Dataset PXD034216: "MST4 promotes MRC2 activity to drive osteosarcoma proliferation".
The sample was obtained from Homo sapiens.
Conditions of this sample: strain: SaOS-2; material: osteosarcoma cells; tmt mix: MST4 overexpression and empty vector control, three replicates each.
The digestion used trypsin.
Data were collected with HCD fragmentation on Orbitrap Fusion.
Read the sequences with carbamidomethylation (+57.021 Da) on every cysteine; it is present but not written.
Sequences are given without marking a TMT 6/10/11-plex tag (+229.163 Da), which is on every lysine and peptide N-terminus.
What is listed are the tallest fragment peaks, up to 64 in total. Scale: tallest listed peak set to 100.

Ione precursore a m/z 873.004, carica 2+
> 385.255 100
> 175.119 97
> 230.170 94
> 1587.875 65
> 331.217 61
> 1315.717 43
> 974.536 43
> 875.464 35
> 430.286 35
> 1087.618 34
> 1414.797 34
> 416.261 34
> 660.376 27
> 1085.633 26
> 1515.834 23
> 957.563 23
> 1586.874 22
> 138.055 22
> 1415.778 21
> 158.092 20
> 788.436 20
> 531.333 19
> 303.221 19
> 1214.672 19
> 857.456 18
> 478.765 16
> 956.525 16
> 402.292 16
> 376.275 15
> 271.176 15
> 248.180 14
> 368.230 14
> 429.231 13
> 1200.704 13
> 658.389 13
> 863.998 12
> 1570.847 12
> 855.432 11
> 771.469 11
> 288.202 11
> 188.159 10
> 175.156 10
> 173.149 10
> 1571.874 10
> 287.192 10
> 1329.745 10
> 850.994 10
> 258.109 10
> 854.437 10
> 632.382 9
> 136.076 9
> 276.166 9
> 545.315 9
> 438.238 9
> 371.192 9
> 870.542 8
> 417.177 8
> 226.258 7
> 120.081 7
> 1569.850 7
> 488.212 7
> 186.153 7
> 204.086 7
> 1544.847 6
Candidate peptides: {"TVTEQSVIIEQLR": "confident, 99%"}
PTMs: only the fixed ones; Formula: C73[13C]4H134N19[15N]O25; Theoretical neutral mass: 1743.9934 Da; Explained intensity: 63%; Bond coverage: 12 of 12; From protein: Sodium channel and clathrin linker 1 (SCLT1, Q96NL6); Location: 213-225; Taxon: Homo sapiens; Stretches of unproven order: none
Marked peaks: y1 = 175.119, cleaved tag = 230.170, b1 = 331.217, y11 = 1315.717, b7 = 974.536, b6 = 875.464, b2 = 430.286, b8 = 1087.618, y12 = 1414.797, y3 = 416.261, b4 = 660.376, y9 = 1085.633, y8 = 957.563, y1-NH3 = 158.092, b5 = 788.436, b3 = 531.333, a1 = 303.221, y10 = 1214.672, b6-H2O = 857.456, b7-H2O = 956.525, a2 = 402.292, y2-NH3 = 271.176, b9 = 1200.704, y5 = 658.389, p-H2O^2 = 863.998, y6 = 771.469, y2 = 288.202, b10 = 1329.745, EQ internal = 258.109, a4 = 632.382, IEQ internal = 371.192, y7 = 870.542